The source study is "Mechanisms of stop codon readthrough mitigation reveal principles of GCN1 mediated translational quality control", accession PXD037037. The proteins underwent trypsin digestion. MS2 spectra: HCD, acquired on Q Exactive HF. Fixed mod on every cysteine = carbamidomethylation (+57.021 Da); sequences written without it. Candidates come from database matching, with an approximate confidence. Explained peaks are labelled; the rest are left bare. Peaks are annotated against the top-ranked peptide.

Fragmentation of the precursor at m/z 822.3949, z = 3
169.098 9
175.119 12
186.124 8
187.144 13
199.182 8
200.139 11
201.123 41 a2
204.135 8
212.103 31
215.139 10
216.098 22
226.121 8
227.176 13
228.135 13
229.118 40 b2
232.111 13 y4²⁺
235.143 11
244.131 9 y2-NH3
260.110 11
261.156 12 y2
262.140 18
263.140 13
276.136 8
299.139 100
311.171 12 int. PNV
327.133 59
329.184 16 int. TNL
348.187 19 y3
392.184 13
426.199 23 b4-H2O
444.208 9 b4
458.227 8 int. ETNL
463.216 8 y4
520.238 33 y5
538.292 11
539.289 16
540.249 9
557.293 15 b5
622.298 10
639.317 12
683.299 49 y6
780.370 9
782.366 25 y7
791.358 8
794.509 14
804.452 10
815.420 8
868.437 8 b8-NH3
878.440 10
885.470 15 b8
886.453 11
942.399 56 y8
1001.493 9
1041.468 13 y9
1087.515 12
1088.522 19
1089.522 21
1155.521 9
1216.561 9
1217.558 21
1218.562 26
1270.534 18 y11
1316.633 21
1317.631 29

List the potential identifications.
VETNLLTNPNVDNVCVYGDSNK
ID confidence: 99%
Next best: -

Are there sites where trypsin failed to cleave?
No, none.

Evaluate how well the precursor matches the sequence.
By calculation the m/z is 822.3919, which means an error of +3.6 ppm.

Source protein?
long-chain-fatty-acid--CoA ligase (acs-17, A0A4V0ING4, Caenorhabditis elegans), residues 600 to 621.

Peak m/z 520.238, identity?
At m/z 520.238 the ion is y5, which denotes the last 5 residues (GDSNK), charge 1+.